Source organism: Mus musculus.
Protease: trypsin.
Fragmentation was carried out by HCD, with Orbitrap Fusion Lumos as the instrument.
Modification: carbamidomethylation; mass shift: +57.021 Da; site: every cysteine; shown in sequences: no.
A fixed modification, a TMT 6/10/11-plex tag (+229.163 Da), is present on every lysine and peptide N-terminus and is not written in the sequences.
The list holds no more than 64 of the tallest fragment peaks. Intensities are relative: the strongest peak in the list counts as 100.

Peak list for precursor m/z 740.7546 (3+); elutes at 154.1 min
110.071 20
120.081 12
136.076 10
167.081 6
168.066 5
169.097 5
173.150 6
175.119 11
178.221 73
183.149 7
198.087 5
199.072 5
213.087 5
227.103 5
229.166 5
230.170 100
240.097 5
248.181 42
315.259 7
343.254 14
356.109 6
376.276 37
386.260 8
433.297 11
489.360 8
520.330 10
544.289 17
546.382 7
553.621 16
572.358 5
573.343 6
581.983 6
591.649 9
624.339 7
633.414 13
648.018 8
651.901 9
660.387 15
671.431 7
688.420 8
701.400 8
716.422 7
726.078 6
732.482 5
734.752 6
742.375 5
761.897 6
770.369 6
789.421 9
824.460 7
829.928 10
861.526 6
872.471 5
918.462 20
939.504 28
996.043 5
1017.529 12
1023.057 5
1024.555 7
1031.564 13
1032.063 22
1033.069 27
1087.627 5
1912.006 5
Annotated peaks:
376.276,y1
489.360,y2
546.382,y3
633.414,y4
732.482,y5
861.526,y6
651.901,y10++
716.422,y11++
824.460,y13++
939.504,y15++
343.254,b1
573.343,b3
789.421,b5
918.462,b6
1017.529,b7
1087.627,y8-NH3
315.259,a1
734.752,p-H2O+++
230.170,tag ion
Peptide call: ITESEEVVSREVSGIK [99%]
Modified residues: only the fixed ones
Formula: C90[13C]8H168N22[15N]2O33
Calculated monoisotopic mass: 2219.2415 Da
Cleavages seen: 11 of 15
Source protein: Prelamin-A/C (Lmna, P48678)
Location: 63-78
Observed mass: 2219.242 Da